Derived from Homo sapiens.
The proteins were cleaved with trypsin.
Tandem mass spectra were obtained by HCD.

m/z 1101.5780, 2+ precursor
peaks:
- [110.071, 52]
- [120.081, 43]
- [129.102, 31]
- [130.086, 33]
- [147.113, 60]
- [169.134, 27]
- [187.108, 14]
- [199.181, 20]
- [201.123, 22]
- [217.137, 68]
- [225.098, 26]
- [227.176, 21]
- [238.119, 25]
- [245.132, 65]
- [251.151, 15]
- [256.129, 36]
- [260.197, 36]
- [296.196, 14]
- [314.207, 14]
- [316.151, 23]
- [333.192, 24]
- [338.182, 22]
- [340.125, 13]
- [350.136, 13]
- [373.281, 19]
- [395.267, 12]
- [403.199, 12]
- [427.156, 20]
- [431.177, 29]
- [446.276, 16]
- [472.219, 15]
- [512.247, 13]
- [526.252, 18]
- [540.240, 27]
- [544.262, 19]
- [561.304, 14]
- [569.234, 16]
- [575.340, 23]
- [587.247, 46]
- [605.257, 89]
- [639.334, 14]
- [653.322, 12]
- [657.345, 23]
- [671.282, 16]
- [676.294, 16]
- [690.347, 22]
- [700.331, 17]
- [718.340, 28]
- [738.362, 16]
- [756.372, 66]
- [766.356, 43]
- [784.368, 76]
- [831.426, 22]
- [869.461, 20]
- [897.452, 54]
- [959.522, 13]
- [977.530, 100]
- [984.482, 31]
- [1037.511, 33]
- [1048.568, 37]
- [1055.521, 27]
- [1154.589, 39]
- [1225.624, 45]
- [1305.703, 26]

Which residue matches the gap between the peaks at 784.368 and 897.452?
Subtraction gives 113.084, which matches the residue mass of leucine or isoleucine (L/I) (113.084).

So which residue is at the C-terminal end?
K, lysine.

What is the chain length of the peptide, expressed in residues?
The peptide has 21 residues.

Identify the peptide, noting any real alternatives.
LMISDSHISAVAPGTFSDLIK
Assignment confidence: 99%

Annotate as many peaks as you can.
- 110.071: imm(H)
- 120.081: imm(F)
- 129.102: y1-H2O
- 130.086: y1-NH3
- 147.113: y1
- 199.181: int LI-CO
- 201.123: int IS
- 217.137: a2
- 225.098: int SH
- 227.176: int LI
- 238.119: int PGT-H2O
- 245.132: b2
- 251.151: int HI
- 256.129: int PGT
- 260.197: y2
- 316.151: int ISD
- 338.182: int SHI
- 340.125: int DSH
- 350.136: int FSD
- 373.281: y3
- 403.199: int PGTF
- 427.156: int SDSH
- 575.340: y5
- 605.257: int PGTFSD
- 690.347: b14++
- 756.372: a7
- 766.356: b7-H2O
- 784.368: b7
- 869.461: a8
- 897.452: b8
- 959.522: y9-H2O
- 977.530: y9
- 984.482: b9
- 1037.511: b10-H2O
- 1048.568: y10
- 1055.521: b10
- 1154.589: b11
- 1225.624: b12
- 1305.703: y13